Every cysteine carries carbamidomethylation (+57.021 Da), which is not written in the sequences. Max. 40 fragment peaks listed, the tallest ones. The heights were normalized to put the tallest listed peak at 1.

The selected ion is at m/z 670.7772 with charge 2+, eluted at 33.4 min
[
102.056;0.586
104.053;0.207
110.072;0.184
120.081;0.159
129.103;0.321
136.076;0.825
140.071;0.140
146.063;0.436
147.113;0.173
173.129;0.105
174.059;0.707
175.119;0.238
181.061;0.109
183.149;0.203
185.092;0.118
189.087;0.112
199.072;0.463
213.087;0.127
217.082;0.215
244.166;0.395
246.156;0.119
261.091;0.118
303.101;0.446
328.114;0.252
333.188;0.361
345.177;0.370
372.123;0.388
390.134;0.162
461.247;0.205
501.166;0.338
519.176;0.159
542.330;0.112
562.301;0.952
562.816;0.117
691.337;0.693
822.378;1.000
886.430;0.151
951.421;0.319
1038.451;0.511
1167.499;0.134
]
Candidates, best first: {"(+42.01)-MESEMETQSAR": "confident, 99%"}
Modified residues: acetylation on the N-terminus
Cleavages seen: 9 of 10
Species: Homo sapiens
Peak identities: 175.12 (y_1), 246.16 (y_2), 333.19 (y_3), 461.25 (y_4), 691.34 (y_6), 822.38 (y_7), 951.42 (y_8), 1038.45 (y_9), 1167.50 (y_10), 174.06 (b_1), 303.10 (b_2), 390.13 (b_3), 519.18 (b_4), 372.12 (b_3-H2O), 501.17 (b_4-H2O), 146.06 (a_1), 189.09 (internal-ES-CO), 199.07 (internal-ES-H2O), 217.08 (internal-ES), 261.09 (internal-EM), 102.06 (immonium E), 104.05 (immonium M)

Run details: Species sampled: Homo sapiens. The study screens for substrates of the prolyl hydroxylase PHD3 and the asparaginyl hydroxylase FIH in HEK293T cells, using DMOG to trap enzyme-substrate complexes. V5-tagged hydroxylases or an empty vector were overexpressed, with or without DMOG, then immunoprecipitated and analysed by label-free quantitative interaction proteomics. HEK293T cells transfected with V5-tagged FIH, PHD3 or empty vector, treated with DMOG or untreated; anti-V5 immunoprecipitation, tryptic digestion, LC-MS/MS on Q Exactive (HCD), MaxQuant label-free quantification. The sample: strain: HEK293T; medium: DMEM with 10% fetal calf serum and 2 mM glutamine; method: Q Exactive, HCD, label-free. The protease used was trypsin. MS/MS fragmentation: HCD.